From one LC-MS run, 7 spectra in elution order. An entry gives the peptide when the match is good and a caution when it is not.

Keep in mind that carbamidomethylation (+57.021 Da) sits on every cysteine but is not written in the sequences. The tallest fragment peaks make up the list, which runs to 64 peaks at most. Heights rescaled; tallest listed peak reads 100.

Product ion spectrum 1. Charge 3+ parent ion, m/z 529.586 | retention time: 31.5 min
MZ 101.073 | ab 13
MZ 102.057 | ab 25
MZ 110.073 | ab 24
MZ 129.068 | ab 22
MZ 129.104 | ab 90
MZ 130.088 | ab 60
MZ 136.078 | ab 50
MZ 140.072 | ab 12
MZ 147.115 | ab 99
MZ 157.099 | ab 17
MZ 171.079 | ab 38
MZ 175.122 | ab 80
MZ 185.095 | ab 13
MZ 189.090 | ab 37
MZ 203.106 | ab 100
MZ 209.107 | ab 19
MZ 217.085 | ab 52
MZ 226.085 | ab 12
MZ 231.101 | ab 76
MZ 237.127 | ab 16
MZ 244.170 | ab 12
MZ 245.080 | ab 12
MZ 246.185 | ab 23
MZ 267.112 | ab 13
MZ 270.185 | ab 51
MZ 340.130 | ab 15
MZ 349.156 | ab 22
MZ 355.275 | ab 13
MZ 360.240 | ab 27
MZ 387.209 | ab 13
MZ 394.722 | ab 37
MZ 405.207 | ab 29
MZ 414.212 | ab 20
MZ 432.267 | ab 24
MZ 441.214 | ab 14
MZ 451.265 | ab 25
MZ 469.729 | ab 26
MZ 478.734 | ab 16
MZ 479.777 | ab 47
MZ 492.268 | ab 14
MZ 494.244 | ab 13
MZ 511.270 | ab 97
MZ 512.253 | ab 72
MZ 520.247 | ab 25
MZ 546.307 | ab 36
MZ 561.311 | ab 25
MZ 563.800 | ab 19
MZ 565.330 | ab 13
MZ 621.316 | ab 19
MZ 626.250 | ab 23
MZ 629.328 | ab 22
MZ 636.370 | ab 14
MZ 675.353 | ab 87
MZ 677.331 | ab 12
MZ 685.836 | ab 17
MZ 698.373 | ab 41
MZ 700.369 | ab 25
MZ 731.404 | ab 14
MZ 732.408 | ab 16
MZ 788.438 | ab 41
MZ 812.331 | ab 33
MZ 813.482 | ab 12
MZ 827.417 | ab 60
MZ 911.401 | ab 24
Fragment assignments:
- 175.122: y1
- 492.268: y4
- 629.328: y5
- 700.369: y6
- 563.800: y10 2+
- 621.316: y11 2+
- 685.836: y12 2+
- 217.085: b2
- 565.330: y5-CH4SO
- 636.370: y6-CH4SO
- 677.331: y12-NH3 2+
- 189.090: a2
- 101.073: imm(Q)
- 102.057: imm(E)
- 110.073: imm(H)
Possible identities: {"TDEDAQNLAHAM[+15.9949]VR": 0.90}
Molecular formula: C63H103N21O25S | Explained intensity: 19% | Cleavages seen: 7 of 13

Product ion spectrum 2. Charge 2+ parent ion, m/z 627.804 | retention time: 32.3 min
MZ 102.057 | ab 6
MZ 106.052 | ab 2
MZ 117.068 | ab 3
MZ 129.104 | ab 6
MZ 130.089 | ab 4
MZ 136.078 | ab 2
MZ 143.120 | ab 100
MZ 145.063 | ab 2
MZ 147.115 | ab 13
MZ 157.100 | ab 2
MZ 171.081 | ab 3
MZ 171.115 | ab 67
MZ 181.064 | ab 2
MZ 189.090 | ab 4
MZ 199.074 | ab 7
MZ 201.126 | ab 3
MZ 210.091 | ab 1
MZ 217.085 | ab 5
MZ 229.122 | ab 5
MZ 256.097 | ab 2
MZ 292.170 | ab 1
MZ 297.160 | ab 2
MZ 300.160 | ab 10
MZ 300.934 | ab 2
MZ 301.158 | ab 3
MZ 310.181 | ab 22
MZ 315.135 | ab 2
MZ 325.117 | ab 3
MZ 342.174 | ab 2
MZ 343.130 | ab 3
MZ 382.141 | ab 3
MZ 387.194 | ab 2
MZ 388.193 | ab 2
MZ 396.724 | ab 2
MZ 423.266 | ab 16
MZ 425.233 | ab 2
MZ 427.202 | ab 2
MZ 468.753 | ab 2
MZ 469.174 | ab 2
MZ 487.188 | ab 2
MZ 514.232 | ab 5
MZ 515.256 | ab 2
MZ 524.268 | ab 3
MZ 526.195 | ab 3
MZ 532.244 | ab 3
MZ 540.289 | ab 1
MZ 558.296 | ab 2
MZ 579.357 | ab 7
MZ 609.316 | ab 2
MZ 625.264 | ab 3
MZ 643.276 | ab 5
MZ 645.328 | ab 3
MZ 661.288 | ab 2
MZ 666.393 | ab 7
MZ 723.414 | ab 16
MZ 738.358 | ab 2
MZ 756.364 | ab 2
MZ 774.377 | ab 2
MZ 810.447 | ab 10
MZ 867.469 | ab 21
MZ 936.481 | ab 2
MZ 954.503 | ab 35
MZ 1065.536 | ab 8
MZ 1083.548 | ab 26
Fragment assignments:
- 147.115: y1
- 609.316: y5
- 130.089: y1-NH3
- 157.100: a2
Possible identities: {"SPTSDGTLM[+15.9949]AMK": 0.40, "SPTSDGTLMAM[+15.9949]K": 0.20, "none of these": 0.40}
The site of the modification is ambiguous.

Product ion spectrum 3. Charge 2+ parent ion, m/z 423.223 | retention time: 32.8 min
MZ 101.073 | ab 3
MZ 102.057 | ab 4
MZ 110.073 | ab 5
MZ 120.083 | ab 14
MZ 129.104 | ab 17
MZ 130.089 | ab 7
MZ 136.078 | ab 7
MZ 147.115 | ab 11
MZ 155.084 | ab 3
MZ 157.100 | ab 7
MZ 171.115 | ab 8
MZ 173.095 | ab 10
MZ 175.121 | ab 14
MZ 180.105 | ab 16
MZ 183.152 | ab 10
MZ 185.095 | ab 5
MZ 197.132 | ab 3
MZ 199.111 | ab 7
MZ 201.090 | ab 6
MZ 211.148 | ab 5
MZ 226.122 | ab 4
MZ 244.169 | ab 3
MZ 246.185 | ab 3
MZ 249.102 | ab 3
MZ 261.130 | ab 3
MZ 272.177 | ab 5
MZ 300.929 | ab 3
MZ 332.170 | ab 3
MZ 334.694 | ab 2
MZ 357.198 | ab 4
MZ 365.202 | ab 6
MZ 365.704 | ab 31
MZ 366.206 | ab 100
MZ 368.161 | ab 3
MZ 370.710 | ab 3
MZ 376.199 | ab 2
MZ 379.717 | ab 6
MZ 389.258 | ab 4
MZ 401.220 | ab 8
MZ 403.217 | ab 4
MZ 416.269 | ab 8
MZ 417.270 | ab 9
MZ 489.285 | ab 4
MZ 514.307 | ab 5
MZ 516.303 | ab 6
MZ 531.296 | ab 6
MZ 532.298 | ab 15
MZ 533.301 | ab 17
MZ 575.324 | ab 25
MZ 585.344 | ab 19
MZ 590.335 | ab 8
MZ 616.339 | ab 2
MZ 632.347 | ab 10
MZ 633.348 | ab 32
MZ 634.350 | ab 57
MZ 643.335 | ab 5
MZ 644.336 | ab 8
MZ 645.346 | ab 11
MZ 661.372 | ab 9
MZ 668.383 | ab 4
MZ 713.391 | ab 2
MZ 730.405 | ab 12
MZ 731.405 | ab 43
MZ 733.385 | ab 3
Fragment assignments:
- 175.121: y1
- 272.177: y2
- 403.217: y3
- 516.303: y4
- 645.346: y5
- 201.090: b2
- 173.095: a2
- 102.057: imm(E)
Possible identities: {"AEEIMPR": 0.90}
Molecular formula: C35H60N10O12S | Explained intensity: 9% | Cleavages seen: 5 of 6

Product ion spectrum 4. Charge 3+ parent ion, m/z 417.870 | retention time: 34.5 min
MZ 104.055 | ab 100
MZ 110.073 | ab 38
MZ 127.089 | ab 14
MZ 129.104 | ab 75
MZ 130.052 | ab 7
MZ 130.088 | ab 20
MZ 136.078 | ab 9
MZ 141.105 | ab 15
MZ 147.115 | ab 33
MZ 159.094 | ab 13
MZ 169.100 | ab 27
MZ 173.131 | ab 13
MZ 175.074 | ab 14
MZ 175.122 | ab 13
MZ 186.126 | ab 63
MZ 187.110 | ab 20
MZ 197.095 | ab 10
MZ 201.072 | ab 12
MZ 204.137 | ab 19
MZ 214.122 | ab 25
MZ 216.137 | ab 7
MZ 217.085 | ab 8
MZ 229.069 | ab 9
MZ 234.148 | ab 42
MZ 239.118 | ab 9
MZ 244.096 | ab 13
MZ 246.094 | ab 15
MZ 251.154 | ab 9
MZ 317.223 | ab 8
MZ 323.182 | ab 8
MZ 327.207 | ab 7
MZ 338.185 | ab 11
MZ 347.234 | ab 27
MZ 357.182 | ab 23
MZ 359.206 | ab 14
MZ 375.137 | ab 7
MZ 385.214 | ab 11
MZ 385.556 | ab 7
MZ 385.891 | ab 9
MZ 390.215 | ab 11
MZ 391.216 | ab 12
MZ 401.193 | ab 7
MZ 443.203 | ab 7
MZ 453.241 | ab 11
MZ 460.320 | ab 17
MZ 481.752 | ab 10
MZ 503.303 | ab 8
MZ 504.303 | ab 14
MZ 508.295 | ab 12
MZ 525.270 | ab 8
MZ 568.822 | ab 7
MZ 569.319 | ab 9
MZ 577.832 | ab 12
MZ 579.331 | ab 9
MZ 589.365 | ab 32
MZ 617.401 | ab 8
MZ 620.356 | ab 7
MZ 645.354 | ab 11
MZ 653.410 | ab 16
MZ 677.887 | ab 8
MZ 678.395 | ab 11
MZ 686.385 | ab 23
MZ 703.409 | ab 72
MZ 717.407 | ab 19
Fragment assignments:
- 175.122: y1
- 508.295: y4
- 645.354: y5
- 323.182: y5 2+
- 453.241: y7 2+
- 481.752: y8 2+
- 525.270: y9 2+
- 175.074: a2
- 110.073: imm(H)
- 136.078: imm(Y)
Possible identities: {"DSSGPYHYGLR": 0.90}
Molecular formula: C55H78N16O18 | Explained intensity: 12% | Cleavages seen: 6 of 10
Probably mixed in: MNELLSK, 2+, precursor 417.73. Ions: y1 147.115, y2 234.148, b2 246.094, y3 347.234, b3 375.137, y4 460.320, y5 589.365, y6 703.409

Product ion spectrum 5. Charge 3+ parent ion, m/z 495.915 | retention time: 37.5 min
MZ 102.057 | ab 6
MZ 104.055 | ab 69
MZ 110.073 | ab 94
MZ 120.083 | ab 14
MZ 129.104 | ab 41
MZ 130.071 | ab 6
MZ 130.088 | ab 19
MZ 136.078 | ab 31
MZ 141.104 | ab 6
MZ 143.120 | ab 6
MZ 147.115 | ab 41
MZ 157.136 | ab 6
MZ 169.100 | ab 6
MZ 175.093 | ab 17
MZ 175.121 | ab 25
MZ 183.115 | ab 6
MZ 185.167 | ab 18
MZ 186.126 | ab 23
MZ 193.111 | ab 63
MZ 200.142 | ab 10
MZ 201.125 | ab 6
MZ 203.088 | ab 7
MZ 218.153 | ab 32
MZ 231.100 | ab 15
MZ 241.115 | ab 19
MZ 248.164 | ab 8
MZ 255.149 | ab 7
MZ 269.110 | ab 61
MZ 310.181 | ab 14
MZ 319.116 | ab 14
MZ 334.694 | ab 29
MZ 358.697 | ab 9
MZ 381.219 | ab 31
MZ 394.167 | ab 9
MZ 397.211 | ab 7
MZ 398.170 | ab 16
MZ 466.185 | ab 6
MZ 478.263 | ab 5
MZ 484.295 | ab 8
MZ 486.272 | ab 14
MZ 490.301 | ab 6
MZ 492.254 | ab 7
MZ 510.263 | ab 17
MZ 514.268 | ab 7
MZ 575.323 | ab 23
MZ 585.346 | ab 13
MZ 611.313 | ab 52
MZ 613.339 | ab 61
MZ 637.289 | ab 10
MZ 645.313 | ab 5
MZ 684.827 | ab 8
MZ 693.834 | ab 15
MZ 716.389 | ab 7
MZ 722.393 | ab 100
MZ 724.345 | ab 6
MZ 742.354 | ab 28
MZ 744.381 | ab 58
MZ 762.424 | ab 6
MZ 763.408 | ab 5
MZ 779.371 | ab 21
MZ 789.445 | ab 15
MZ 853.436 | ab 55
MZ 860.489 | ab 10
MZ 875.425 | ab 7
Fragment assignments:
- 147.115: y1
- 218.153: y2
- 381.219: y3
- 510.263: y4
- 611.313: y5
- 742.354: y6
- 637.289: y10 2+
- 693.834: y11 2+
- 484.295: b4
- 613.339: b5
- 744.381: b6
- 875.425: b7
- 129.104: y1-H2O
- 130.088: y1-NH3
- 200.142: y2-H2O
- 201.125: y2-NH3
- 492.254: y4-H2O
- 724.345: y6-H2O
- 684.827: y11-H2O 2+
- 185.167: a2
- 585.346: a5
- 716.389: a6
- 394.167: int(TEY)
- 514.268: int(IRDE)
- 102.057: imm(E)
- 104.055: imm(M)
- 136.078: imm(Y)
Possible identities: {"VIRDEMMTEYAK": 0.99}
Molecular formula: C63H104N16O21S2 | Explained intensity: 45% | Cleavages seen: 10 of 11

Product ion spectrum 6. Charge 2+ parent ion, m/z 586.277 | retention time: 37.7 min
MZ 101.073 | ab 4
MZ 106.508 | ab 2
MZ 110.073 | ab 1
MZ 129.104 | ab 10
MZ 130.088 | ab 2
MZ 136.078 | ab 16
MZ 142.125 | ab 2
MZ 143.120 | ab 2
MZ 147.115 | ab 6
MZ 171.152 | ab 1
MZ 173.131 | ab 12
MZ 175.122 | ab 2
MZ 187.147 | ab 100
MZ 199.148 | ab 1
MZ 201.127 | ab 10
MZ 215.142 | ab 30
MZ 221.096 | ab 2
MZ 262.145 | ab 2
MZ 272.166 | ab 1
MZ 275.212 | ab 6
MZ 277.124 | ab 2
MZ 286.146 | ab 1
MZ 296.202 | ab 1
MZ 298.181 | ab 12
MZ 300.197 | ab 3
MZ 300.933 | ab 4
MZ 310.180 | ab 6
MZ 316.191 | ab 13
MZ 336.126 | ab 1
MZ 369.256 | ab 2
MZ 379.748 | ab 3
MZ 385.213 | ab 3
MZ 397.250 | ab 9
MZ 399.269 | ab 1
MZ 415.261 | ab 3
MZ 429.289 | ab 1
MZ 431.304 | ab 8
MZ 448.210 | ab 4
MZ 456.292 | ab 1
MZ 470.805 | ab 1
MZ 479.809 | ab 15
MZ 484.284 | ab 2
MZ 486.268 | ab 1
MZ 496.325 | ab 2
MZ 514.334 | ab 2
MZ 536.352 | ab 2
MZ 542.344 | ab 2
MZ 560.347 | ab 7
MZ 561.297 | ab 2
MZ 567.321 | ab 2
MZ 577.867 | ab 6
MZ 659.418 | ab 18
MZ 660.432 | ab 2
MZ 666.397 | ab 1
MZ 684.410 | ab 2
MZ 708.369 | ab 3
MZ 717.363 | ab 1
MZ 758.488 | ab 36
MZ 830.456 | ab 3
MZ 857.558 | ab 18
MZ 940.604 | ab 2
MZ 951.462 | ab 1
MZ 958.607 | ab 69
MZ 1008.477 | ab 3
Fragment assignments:
- 147.115: y1
- 262.145: y2
- 448.210: y4
- 561.297: y5
- 708.369: y6
- 951.462: y8
- 1008.477: y9
- 221.096: b2
- 336.126: b3
- 129.104: y1-H2O
- 130.088: y1-NH3
- 101.073: imm(Q)
- 136.078: imm(Y)
Possible identities: {"YGDQFIGEDK": 0.90}
Molecular formula: C52H74N12O19 | Explained intensity: 11% | Cleavages seen: 8 of 9
Probably mixed in: TITVVVEGVKK, 2+, precursor 586.88. Ions: b2 215.142, y2 275.212, b3 316.191, b4 415.261, y4 431.304, b5 514.334, y5 560.347, y6 659.418, y7 758.488, y8 857.558, y9 958.607

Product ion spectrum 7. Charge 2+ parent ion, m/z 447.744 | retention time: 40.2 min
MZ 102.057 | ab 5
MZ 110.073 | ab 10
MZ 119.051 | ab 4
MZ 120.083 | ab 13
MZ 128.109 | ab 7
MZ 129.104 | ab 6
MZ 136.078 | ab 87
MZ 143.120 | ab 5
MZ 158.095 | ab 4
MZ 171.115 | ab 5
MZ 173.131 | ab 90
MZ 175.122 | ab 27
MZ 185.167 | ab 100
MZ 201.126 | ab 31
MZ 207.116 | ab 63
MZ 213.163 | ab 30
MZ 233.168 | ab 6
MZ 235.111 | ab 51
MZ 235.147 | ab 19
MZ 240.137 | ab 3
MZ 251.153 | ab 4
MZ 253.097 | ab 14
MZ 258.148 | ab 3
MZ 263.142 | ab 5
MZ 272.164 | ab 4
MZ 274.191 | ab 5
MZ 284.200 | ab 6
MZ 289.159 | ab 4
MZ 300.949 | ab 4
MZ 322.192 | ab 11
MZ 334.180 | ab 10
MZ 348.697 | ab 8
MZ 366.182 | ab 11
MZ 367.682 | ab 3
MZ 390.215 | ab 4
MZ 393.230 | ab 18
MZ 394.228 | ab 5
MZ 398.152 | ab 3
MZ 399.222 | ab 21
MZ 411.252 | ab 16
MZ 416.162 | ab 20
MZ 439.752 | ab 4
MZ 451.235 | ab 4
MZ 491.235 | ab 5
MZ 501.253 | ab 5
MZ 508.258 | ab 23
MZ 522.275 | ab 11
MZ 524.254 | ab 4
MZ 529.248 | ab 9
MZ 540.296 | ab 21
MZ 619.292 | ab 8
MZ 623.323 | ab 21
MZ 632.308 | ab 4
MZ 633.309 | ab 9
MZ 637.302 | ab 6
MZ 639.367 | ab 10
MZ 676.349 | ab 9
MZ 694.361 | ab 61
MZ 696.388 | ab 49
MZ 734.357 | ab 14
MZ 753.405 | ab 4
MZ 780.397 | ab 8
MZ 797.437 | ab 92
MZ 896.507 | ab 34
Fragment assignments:
- 175.122: y1
- 451.235: y3
- 522.275: y4
- 623.323: y5
- 694.361: y6
- 201.126: b2
- 272.164: b3
- 158.095: y1-NH3
- 676.349: y6-H2O
- 173.131: a2
- 102.057: imm(E)
- 120.083: imm(F)
Possible identities: {"SIATAFER": 0.98}
Molecular formula: C39H63N11O13 | Explained intensity: 24% | Cleavages seen: 5 of 7
Probably mixed in: LVAYVTGVEHVR, 3+, precursor 448.26. Ions: b2 213.163, y2 274.191, b3 284.200, y3 411.252, y4 540.296, y5 639.367, y6 696.388, y7 797.437, y8 896.507

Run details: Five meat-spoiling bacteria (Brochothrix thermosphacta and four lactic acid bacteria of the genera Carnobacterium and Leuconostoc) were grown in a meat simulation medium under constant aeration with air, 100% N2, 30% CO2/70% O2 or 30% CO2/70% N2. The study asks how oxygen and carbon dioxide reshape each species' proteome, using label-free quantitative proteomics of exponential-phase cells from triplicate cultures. Sample conditions: material: bacterial cells; medium: meat simulation medium; time: exponential growth phase. Digested with trypsin. Fragmentation: HCD; instrument: Q Exactive HF-X.